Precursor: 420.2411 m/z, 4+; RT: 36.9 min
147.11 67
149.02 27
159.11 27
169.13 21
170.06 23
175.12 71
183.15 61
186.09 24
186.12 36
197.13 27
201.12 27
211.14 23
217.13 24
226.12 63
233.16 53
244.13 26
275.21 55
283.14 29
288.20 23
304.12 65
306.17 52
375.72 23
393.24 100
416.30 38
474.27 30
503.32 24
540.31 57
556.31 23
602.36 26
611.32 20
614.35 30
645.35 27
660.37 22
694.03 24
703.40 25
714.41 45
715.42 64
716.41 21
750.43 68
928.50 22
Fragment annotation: 147.11 [y1]; 275.21 [y2]; 503.32 [y4]; 703.40 [y6]; 928.50 [y8]; 393.24 [b3]; 540.31 [b4]; 750.43 [b6]; 375.72 [b6²⁺]; 614.35 [y5-H2O]
Match: RVHFPIPQAEIDKK [99%]
Modifications: none | Elemental formula: C77H124N22O20 | Error: -0.6 ppm | Explained intensity: 31% | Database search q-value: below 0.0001 | From protein: Transforming growth factor beta receptor type 3 (TGFBR3, A0A3Q1M0W4) | Neutral mass: 1676.935 Da

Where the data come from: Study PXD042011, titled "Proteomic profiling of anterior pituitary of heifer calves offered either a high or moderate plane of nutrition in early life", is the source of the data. Material from Bos taurus was analysed. Sample details: material: anterior pituitary; time: 21 weeks of age. Digest: trypsin. Spectra were recorded on Q Exactive HF using HCD fragmentation.